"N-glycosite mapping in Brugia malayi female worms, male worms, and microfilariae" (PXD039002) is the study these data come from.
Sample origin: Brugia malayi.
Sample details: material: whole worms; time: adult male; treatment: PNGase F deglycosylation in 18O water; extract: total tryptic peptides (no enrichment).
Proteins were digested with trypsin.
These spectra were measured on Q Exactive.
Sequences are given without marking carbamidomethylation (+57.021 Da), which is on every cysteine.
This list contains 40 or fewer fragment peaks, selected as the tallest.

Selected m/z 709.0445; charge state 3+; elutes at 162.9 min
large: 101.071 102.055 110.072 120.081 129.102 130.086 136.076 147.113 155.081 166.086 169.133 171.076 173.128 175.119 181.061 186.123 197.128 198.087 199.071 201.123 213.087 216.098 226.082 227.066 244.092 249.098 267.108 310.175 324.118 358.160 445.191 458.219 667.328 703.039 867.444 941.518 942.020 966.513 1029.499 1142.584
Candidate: QDPVVQHELLVSLEDIYK
Conf.: fairly high, 90%
Also possible: -
Calculated mass: 2124.1103 Da | Explained intensity: 76%
Identified fragments: y1+ +K (147.113); y2+ +Y (310.175); y5+ +EDI (667.328); y7+ +SL (867.444); y8+ +V (966.513); y16++ (941.518); b2+ +QD (244.092); y1-H2O+ (129.102); y1-NH3+ (130.086); b2-H2O+ (226.082); b2-NH3+ (227.066); b3-NH3+ (324.118); b8-H2O++ (458.219); b9-NH3+ (1029.499); b10-NH3+ (1142.584); a1+ (101.071); a2+ (216.098); p-H2O+++ (703.039); PV-CO internal (169.133); SL-CO internal (173.128); PV internal (197.128); SL internal (201.123); DP internal (213.087); HE-H2O internal (249.098); HE internal (267.108); LED internal (358.160); SLED internal (445.191); immonium E (102.055); immonium H (110.072); immonium Y (136.076); y16++ iso1 (942.020)